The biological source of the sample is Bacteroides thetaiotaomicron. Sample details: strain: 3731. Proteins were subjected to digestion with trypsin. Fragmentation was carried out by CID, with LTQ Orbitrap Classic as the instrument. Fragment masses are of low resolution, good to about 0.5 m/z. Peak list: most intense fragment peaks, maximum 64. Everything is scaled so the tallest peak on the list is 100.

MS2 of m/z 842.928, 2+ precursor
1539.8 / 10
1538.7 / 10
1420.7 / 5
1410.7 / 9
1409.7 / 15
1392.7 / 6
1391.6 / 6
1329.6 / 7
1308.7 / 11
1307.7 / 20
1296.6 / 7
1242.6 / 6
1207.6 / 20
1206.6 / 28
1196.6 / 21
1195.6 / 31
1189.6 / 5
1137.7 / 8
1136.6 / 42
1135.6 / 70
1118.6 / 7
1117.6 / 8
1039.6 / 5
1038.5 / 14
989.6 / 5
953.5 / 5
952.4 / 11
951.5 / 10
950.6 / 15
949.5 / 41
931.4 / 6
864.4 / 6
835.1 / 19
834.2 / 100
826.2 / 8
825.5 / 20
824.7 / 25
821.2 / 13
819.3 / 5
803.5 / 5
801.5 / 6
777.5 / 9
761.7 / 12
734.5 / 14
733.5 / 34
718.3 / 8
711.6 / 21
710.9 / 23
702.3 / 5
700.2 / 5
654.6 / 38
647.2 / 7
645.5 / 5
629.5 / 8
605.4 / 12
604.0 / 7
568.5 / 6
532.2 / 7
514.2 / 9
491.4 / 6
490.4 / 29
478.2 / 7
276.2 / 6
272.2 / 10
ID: YTITAWTDKDTIEK
Probability correct: 0.99
Could also be: none close
PTMs: none; Share of listed intensity explained: 74%; Cleavages seen: 12 of 13; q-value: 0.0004; Source protein: Acetolactate synthase small subunit (ilvN, A0A0P0FLU4); Residues: 50-63; Taxon: Bacteroides thetaiotaomicron
Ions assigned:
1539.8 / 10 <b13 13C>
1538.7 / 10 <b13>
1420.7 / 5 <y12>
1410.7 / 9 <b12 13C>
1409.7 / 15 <b12>
1392.7 / 6 <b12-NH3>
1391.6 / 6 <b12-H2O>
1329.6 / 7 <?>
1308.7 / 11 <y11 13C>
1307.7 / 20 <y11>
1296.6 / 7 <b11>
1242.6 / 6 <?>
1207.6 / 20 <y10 13C>
1206.6 / 28 <y10>
1196.6 / 21 <b10 13C>
1195.6 / 31 <b10>
1189.6 / 5 <y10-NH3>
1137.7 / 8 <?>
1136.6 / 42 <y9 13C>
1135.6 / 70 <y9>
1118.6 / 7 <?>
1117.6 / 8 <y9-H2O>
1039.6 / 5 <?>
1038.5 / 14 <?>
989.6 / 5 <?>
953.5 / 5 <b8 13C>
952.4 / 11 <b8>
951.5 / 10 <?>
950.6 / 15 <y8 13C>
949.5 / 41 <y8>
931.4 / 6 <y8-H2O>
864.4 / 6 <?>
835.1 / 19 <?>
834.2 / 100 <precursor-H2O++>
826.2 / 8 <?>
825.5 / 20 <?>
824.7 / 25 <?>
821.2 / 13 <?>
819.3 / 5 <b7-H2O>
803.5 / 5 <?>
801.5 / 6 <?>
777.5 / 9 <?>
761.7 / 12 <y13++>
734.5 / 14 <y6 13C>
733.5 / 34 <y6>
718.3 / 8 <b6-H2O>
711.6 / 21 <?>
710.9 / 23 <y12++>
702.3 / 5 <?>
700.2 / 5 <?>
654.6 / 38 <y11++>
647.2 / 7 <?>
645.5 / 5 <y11-H2O++>
629.5 / 8 <?>
605.4 / 12 <y5>
604.0 / 7 <y10++>
568.5 / 6 <y9++>
532.2 / 7 <?>
514.2 / 9 <?>
491.4 / 6 <y4 13C>
490.4 / 29 <y4>
478.2 / 7 <?>
276.2 / 6 <y2>
272.2 / 10 <?>